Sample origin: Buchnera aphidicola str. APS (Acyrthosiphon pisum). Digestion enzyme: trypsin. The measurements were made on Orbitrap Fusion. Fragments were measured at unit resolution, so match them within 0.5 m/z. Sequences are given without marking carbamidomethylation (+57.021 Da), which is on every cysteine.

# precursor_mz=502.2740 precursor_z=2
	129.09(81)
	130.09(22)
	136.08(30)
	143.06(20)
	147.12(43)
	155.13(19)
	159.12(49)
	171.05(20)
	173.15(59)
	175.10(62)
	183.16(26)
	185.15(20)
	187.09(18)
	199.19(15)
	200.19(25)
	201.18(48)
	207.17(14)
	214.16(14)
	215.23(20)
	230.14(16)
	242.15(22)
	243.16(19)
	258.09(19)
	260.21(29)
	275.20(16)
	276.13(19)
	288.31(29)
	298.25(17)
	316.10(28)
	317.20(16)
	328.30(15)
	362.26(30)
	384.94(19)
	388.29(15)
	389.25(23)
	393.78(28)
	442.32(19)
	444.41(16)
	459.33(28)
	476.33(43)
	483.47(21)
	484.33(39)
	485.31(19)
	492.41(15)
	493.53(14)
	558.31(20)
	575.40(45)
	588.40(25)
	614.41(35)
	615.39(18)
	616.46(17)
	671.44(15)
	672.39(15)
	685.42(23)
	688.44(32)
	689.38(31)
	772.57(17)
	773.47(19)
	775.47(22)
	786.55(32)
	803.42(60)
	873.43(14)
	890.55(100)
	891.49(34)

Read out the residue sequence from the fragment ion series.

With m/z 502.2740 and charge 2+, the precursor has a neutral mass of 1002.533 Da.

y-ion series, C-terminus onward, starting at 19.018 (water plus a proton):
y1 147.12: +128.10 = K/Q
y2 275.20: +128.08 = K/Q
y3 362.26: +87.06 = S
y4 476.33: +114.07 = N
y5 575.40: +99.07 = V
y6 688.44: +113.04 = L/I
y7 803.42: +114.98 = D
y8 890.55: +87.13 = S
Remainder from the last y ion to MH+: 112.99 = L/I

Reading from the N-terminal end, the b series starts at a proton (1.007):
b2 201.18: +200.17 = a gap consistent with A + E, or L/I + S, or T + V
b3 316.10: +114.92 = D

The spectrum matches ISDIVNSQK, whose calculated mass is 1002.535 Da. Note that the steps do not separate L from I or K from Q.

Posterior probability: 99%
Assigned peaks:
mz,ion
129.09,y1-H2O
147.12,y1
173.15,a2
183.16,b2-H2O
201.18,b2
275.20,y2
288.31,y5²⁺ or a3
298.25,b3-H2O
316.10,b3
362.26,y3
476.33,y4
558.31,y5-NH3
575.40,y5
671.44,y6-NH3
688.44,y6
803.42,y7
890.55,y8
891.49,y8 iso1